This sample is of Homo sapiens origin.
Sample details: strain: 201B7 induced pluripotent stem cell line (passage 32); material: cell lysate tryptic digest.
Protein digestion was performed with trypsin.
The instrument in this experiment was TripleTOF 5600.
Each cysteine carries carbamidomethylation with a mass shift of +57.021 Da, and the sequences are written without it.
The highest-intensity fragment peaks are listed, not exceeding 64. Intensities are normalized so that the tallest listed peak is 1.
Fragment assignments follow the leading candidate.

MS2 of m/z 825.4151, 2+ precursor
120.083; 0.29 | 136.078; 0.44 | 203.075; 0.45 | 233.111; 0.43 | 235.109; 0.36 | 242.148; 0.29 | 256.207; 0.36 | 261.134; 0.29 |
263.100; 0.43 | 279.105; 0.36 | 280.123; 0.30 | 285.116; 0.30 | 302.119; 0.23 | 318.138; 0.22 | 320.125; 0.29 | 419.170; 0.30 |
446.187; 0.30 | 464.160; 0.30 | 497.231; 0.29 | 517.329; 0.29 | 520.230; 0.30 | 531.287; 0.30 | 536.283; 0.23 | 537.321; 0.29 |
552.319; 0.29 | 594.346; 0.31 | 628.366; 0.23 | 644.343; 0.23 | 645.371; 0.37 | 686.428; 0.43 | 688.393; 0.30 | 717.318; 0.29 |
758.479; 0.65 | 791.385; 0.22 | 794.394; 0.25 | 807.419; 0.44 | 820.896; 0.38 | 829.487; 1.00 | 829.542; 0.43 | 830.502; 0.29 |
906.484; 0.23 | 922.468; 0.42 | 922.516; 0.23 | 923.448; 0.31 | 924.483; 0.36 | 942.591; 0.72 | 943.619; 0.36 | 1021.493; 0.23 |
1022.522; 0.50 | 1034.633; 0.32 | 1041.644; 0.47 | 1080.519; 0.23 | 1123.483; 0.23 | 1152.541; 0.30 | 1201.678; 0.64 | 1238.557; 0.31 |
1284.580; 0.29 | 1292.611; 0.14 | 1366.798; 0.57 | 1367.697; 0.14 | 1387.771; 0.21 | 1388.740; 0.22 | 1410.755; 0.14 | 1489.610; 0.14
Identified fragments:
ion	m/z
y5	517.329
y7	758.479
y9	942.591
y10	1041.644
y11	1201.678
y13	1387.771
b2	263.100
b3	320.125
y6-NH3	628.366
b3-H2O	302.119
a2	235.109
imm(F)	120.083
Interpretation: DFGECVIALQASVIK [0.90]
Calculated mass: 1648.8494 Da; Precursor mass error: -20.5 ppm; Explained intensity: 22%; From protein: Tyrosine-protein kinase BAZ1B (BAZ1B, Q9UIG0); Residues: 1092-1106; Species: Homo sapiens; Order taken from the database: D1-F2, I7-A8, L9-Q10, A11-K15